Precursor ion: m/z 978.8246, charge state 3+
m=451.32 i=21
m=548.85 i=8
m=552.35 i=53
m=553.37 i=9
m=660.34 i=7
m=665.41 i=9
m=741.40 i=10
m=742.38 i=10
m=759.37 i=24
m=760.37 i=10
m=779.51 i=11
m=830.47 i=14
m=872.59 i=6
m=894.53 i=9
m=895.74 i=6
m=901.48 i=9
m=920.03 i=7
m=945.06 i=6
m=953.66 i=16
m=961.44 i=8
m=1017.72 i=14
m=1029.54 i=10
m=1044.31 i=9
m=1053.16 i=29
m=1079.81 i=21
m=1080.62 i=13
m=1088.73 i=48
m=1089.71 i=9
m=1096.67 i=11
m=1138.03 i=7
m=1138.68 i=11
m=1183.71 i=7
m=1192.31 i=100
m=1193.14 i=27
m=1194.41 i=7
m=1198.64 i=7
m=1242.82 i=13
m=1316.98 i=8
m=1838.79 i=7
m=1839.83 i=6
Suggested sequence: TSNPFLVAAQDSETDYVTTDNLTK[TMTpro] [high]
PTMs: a TMTpro tag on K24
Backbone bonds with an ion: 12 of 23
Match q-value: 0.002
Species: Homo sapiens
Order not fixed by the main ion series: T1-N3, P4-L6, D11-V17
Fragment assignments:
451.32 y1
548.85 y7++
552.35 y2
553.37 y2 M+1
660.34 b6
665.41 y3
741.40 b7-H2O
759.37 b7
760.37 b7 M+1
779.51 y4
830.47 b8
894.53 y5
901.48 b9
920.03 b17++
953.66 y14++
961.44 b18-H2O++
1017.72 y15++
1029.54 b10
1053.16 y16++
1088.73 y17++
1096.67 y7
1138.03 y18++
1192.31 b22++
1242.82 b23++
1316.98 y21++
1838.79 b17
1839.83 b17 M+1

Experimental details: The sample was sourced from Homo sapiens. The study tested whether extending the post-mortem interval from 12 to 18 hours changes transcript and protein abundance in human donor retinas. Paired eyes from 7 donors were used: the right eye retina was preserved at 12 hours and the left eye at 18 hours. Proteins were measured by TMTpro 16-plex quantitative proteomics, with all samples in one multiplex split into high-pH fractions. Conditions of this sample: material: retina (macular punch inferior to fovea); mixed in multiplex: post-mortem interval 12 h and 18 h, 7 donors; fraction: high pH fraction 20% acetonitrile. Peptides were produced with trypsin as the protease. How were the spectra acquired? On Orbitrap Eclipse, using CID. Fragment m/z values are accurate only to about 0.5.